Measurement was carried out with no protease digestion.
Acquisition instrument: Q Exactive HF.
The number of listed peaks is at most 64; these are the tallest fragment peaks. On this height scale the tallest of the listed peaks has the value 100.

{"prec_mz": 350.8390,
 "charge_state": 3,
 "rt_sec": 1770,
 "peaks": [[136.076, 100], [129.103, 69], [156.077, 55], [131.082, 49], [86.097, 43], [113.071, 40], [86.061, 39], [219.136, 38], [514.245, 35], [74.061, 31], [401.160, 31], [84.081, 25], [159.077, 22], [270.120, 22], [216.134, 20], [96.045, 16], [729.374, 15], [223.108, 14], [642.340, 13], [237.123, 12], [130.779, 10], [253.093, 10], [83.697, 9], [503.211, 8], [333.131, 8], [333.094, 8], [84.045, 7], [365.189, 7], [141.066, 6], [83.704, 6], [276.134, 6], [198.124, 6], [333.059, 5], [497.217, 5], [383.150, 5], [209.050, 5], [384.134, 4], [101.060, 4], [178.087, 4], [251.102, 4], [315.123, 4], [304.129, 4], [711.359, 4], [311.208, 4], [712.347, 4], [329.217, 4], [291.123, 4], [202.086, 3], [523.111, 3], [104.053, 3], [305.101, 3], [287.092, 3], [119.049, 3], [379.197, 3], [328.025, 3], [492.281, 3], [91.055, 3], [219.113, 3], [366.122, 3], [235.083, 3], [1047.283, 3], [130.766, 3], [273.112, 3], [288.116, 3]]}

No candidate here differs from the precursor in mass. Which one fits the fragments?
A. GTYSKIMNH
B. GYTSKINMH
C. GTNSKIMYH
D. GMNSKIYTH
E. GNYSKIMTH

Answer: A, GTYSKIMNH. How many b and y ions does each candidate match? 8 for A, 6 for B, 2 for C, 1 for D and 1 for E.

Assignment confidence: 99%
Ion assignments: 156.077 y(1)+, 270.120 y(2)+, 401.160 y(3)+, 514.245 y(4)+, 642.340 y(5)+, 729.374 y(6)+, 365.189 y(6)++, 159.077 b(2)+, 253.093 y(2)-NH3+, 383.150 y(3)-H2O+, 384.134 y(3)-NH3+, 497.217 y(4)-NH3+, 711.359 y(6)-H2O+, 712.347 y(6)-NH3+, 141.066 b(2)-H2O+, 304.129 b(3)-H2O+, 131.082 a(2)+, 198.124 internal SK-H2O, 216.134 internal SK, 223.108 internal YS-CO, 251.102 internal YS, 311.208 internal SKI-H2O, 329.217 internal SKI, 379.197 internal YSK, 492.281 internal YSKI, 74.061 imm(T), 84.081 imm(K-NH3), 86.097 imm(L/I), 104.053 imm(M), 136.076 imm(Y)